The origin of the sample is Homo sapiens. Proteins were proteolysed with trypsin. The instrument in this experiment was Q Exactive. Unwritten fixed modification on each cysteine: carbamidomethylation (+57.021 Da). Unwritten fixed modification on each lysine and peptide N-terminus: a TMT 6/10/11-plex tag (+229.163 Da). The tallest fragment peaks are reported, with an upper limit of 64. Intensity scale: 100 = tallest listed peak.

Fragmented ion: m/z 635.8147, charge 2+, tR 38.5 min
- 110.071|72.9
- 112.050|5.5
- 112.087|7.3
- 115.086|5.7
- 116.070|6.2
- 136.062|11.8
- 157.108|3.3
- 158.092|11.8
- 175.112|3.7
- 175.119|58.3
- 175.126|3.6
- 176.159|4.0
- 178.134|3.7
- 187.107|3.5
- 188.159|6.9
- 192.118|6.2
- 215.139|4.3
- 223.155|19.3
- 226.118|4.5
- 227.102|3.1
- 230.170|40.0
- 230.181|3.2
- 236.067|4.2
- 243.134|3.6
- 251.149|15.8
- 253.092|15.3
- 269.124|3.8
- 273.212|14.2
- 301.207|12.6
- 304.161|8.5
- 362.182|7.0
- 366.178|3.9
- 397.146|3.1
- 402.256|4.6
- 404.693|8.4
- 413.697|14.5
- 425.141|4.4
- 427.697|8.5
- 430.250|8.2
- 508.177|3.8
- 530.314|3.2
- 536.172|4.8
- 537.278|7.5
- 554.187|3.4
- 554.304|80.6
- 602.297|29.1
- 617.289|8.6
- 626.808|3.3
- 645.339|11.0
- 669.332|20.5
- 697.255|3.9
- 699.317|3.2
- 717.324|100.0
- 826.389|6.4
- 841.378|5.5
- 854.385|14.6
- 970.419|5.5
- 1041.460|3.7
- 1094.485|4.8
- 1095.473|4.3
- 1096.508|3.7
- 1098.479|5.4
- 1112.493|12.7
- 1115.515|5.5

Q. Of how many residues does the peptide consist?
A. Its length is 9 residues.

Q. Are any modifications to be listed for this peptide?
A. Yes. Modification list: deamidation on N4.

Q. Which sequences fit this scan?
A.
1. AEGN(+0.98)DHIER: high, 99%

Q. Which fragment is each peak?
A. 110.071 [immonium H], 112.087 [immonium R-NH3], 157.108 [y1-H2O], 158.092 [y1-NH3], 175.119 [y1], 215.139 [int(IE-CO)], 223.155 [int(HI-CO)], 230.170 [intact tag], 243.134 [int(IE)], 251.149 [int(HI)], 253.092 [int(DH)], 273.212 [a1], 301.207 [b1], 304.161 [y2], 366.178 [int(DHI)], 402.256 [a2], 425.141 [int(GN(+0.98)DH)], 427.697 [b6²⁺], 430.250 [b2], 537.278 [y4-NH3], 554.304 [y4], 602.297 [b4], 626.808 [p-H2O²⁺], 669.332 [y5], 699.317 [b5-H2O], 717.324 [b5], 826.389 [a6], 841.378 [y7], 854.385 [b6], 970.419 [y8], 1096.508 [b8]

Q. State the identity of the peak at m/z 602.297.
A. m/z 602.297 is identified as b4, representing the first 4 residues (AEGN), charge 1+.

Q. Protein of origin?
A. BOS complex subunit NOMO1 (NOMO1, Q15155), residues 1020 to 1028 (not unique: other genes encoding it, 2).